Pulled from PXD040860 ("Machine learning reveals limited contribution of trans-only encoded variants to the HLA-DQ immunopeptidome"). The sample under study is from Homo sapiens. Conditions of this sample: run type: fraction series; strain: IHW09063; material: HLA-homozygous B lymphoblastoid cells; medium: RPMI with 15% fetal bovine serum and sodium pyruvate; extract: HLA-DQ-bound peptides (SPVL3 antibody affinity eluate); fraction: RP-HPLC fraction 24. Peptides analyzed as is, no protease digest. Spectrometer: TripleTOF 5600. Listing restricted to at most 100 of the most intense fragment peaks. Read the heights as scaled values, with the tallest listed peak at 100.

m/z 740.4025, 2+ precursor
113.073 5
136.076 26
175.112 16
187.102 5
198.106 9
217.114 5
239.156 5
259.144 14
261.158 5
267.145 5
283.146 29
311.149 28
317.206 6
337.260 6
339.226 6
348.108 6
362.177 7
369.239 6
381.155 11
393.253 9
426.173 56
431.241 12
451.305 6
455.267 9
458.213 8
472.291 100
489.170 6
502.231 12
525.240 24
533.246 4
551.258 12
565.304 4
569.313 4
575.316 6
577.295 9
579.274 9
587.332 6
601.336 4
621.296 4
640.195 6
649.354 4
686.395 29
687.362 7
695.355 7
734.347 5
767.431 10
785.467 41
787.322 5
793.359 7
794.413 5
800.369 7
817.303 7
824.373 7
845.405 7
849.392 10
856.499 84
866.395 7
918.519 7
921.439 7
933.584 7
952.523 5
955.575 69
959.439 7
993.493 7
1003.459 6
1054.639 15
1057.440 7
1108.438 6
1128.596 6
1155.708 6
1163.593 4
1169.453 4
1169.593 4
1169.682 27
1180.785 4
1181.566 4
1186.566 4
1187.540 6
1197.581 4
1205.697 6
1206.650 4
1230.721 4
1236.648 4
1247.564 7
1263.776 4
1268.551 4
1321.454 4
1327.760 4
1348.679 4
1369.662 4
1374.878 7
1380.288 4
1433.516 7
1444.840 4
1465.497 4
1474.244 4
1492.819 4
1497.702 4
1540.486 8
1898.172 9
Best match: YFDVVAVVDPVTR 99%
Theoretical neutral mass: 1478.7769 Da | Cleavages seen: 8 of 12 | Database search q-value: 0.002 | Protein: UDP-glucose:glycoprotein glucosyltransferase 1 (UGGT1, Q9NYU2) | Position in protein: 986-998 | Organism: Homo sapiens | Precursor neutral mass: 1478.790 Da | Stretches of unproven order: Y1-F2, P10-R13
Peak identities:
136.076  immonium Y
259.144  y2-NH3
283.146  a2
311.149  b2
362.177  FDV internal
426.173  b3
455.267  y4-NH3
472.291  y4
525.240  b4
569.313  y5-H2O
587.332  y5
686.395  y6
695.355  b6
767.431  y7-H2O
785.467  y7
794.413  b7
856.499  y8
955.575  y9
1054.639  y10
1169.682  y11